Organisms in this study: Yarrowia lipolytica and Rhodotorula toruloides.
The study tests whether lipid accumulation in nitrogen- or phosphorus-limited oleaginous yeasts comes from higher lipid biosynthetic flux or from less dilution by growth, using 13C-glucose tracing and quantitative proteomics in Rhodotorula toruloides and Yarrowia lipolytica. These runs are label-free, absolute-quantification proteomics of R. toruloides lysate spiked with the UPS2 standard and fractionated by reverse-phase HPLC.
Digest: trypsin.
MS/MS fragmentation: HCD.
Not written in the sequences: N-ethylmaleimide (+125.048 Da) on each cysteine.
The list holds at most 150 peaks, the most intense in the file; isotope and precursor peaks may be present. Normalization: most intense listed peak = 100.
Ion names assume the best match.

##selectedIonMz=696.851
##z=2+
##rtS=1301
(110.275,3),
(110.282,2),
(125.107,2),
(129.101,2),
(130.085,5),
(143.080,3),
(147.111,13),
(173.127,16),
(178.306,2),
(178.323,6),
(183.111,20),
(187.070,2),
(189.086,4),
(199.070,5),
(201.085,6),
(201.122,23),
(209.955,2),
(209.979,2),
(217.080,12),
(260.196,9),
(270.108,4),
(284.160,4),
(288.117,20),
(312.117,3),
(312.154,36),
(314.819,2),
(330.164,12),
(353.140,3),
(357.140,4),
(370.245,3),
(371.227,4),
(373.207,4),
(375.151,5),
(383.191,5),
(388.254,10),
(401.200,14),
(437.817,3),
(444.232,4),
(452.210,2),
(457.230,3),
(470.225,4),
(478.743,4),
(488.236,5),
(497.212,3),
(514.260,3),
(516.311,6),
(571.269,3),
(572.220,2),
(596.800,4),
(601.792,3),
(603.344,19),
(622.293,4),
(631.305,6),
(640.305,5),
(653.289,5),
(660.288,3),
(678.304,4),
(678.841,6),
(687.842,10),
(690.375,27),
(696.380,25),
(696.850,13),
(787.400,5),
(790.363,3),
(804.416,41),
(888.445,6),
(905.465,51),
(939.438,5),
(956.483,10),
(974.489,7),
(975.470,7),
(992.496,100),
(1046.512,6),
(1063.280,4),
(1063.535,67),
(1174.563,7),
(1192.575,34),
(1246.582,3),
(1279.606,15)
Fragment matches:
mz,ion
147.111,y1
260.196,y2
388.254,y3
516.311,y4
603.344,y5
690.375,y6
804.416,y7
905.465,y8
992.496,y9
1063.535,y10
1192.575,y11
1279.606,y12
640.305,y12^2
201.122,b2
330.164,b3
401.200,b4
488.236,b5
790.363,b8
1246.582,b12
129.101,y1-H2O
130.085,y1-NH3
370.245,y3-H2O
371.227,y3-NH3
888.445,y8-NH3
444.232,y8-H2O^2
974.489,y9-H2O
975.470,y9-NH3
1046.512,y10-NH3
1174.563,y11-H2O
631.305,y12-H2O^2
183.111,b2-H2O
312.154,b3-H2O
383.191,b4-H2O
470.225,b5-H2O
571.269,b6-H2O
173.127,a2
373.207,a4
687.842,parent-H2O^2
696.850,parent^2
189.086,ST internal
199.070,SE-H2O internal
201.085,EA internal
217.080,SE internal
270.108,SEA-H2O internal
288.117,SEA internal
375.151,SEAS internal
What it could be:
  LSEASTNSSQQLK (99%)
Mods: none
Elemental formula: C56H97N17O24
Theoretical neutral mass: 1391.6892 Da
Matched intensity: 83%
Bonds covered: 12 of 12
Neutral mass: 1391.687 Da
Order not fixed by the main ion series: none